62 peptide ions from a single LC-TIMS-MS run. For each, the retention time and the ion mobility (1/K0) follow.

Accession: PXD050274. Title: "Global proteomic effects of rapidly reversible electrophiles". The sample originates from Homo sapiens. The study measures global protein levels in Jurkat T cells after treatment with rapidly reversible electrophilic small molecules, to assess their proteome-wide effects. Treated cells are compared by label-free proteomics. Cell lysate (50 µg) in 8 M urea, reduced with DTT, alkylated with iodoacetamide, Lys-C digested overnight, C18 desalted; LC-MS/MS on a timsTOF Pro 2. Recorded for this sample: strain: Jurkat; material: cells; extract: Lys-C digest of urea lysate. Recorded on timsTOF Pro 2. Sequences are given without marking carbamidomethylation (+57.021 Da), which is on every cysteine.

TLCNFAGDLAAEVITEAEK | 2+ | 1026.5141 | 50.6 min | 1.202
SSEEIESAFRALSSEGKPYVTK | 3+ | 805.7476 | 36.0 min | 1.003
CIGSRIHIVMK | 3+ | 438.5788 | 23.4 min | 0.731
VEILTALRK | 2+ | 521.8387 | 28.1 min | 0.892
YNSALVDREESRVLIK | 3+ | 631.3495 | 26.6 min | 0.905
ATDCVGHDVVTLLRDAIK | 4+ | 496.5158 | 41.1 min | 0.798
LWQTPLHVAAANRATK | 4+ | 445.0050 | 26.5 min | 0.797
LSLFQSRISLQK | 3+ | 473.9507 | 33.0 min | 0.764
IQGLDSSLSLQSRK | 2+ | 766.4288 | 27.1 min | 1.094
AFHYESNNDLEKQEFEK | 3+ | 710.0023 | 24.5 min | 0.946
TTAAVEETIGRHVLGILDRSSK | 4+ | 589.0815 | 37.7 min | 0.852
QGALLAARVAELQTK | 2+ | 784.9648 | 30.0 min | 1.086
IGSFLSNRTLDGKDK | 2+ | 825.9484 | 25.1 min | 1.096
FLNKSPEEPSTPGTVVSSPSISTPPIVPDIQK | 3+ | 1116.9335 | 37.1 min | 0.991
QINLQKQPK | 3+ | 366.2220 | 16.2 min | 0.739
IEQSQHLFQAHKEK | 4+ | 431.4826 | 16.1 min | 0.768
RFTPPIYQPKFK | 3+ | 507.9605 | 27.5 min | 0.865
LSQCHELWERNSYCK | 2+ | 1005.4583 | 22.6 min | 1.166
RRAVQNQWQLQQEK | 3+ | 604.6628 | 19.0 min | 0.833
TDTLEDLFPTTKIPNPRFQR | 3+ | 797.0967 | 37.8 min | 0.958
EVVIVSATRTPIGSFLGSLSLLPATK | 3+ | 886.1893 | 51.6 min | 1.171
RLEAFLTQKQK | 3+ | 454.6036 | 21.8 min | 0.791
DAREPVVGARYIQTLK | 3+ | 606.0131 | 28.3 min | 0.950
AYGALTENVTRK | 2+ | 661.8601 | 21.2 min | 0.986
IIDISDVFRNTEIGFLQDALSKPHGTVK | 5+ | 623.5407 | 48.4 min | 0.897
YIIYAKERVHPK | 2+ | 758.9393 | 17.9 min | 1.082
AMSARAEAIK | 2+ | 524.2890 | 15.9 min | 0.888
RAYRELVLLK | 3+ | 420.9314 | 25.4 min | 0.757
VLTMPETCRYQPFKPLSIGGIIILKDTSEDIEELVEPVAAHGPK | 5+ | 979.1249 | 51.8 min | 1.186
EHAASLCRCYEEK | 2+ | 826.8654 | 16.2 min | 1.037
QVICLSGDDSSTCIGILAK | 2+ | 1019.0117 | 37.4 min | 1.185
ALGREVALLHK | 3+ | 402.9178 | 22.9 min | 0.708
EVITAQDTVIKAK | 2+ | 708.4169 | 23.7 min | 1.026
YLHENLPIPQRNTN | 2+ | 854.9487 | 26.5 min | 1.077
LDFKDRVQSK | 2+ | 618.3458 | 18.8 min | 0.941
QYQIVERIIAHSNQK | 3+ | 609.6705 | 28.8 min | 0.884
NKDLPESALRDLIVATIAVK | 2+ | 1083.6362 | 45.6 min | 1.258
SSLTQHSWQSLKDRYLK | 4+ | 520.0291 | 28.1 min | 0.782
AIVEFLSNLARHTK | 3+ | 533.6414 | 37.6 min | 0.788
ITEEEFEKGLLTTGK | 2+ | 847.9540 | 32.6 min | 1.109
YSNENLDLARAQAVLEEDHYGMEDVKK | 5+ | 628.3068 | 34.5 min | 0.884
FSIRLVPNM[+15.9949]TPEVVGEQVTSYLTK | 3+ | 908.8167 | 43.7 min | 1.008
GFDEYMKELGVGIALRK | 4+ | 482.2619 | 40.3 min | 0.810
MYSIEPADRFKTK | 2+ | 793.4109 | 24.5 min | 1.037
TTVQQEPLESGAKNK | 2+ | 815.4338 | 17.0 min | 1.043
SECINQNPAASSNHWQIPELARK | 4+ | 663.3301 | 30.5 min | 0.924
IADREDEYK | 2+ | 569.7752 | 14.7 min | 0.896
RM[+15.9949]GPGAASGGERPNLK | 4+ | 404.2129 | 14.8 min | 0.778
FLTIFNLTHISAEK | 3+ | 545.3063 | 42.5 min | 0.848
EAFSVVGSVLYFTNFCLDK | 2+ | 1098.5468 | 55.0 min | 1.229
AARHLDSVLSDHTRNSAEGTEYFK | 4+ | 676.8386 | 24.3 min | 0.956
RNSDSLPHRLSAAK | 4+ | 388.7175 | 15.9 min | 0.754
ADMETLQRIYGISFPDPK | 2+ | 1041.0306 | 40.5 min | 1.166
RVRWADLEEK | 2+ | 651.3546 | 22.6 min | 0.956
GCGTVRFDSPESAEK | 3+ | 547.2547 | 21.1 min | 0.809
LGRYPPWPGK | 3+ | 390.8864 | 26.1 min | 0.710
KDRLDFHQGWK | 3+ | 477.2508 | 21.5 min | 0.744
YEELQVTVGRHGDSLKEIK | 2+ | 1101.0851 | 25.4 min | 1.242
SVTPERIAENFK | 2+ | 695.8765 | 27.6 min | 1.016
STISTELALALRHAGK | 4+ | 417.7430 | 34.2 min | 0.739
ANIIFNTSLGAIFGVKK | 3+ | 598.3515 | 44.3 min | 0.887
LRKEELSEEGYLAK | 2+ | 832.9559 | 22.1 min | 1.058